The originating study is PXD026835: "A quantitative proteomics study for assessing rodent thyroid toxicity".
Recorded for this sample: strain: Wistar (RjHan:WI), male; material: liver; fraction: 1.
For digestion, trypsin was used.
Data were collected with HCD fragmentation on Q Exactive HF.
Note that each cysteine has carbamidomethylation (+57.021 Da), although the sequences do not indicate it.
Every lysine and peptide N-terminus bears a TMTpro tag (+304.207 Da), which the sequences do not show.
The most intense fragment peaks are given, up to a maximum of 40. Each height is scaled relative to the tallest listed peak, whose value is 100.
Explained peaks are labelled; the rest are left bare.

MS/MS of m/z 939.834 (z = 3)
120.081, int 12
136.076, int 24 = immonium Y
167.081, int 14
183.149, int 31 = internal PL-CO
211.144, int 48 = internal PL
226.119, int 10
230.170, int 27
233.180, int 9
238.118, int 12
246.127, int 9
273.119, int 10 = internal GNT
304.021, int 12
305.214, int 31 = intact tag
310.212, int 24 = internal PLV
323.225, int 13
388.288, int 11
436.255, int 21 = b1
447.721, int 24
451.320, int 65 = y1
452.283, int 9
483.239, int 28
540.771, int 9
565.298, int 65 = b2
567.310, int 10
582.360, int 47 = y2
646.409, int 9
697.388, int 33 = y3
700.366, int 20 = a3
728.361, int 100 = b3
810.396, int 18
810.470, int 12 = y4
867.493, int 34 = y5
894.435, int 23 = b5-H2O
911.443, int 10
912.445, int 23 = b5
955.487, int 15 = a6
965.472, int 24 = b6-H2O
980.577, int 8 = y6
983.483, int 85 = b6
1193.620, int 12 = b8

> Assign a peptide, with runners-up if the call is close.
MEYPSAPLVIGNTCLGLDMK
Conf.: 0.99

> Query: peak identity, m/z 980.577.
The peak at m/z 980.577 is the ion y6, which here means the last 6 residues (LGLDMK), charge 1+.

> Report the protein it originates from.
Aldehyde oxidase 3 (Aox3, Q5QE80), residues 257 to 276.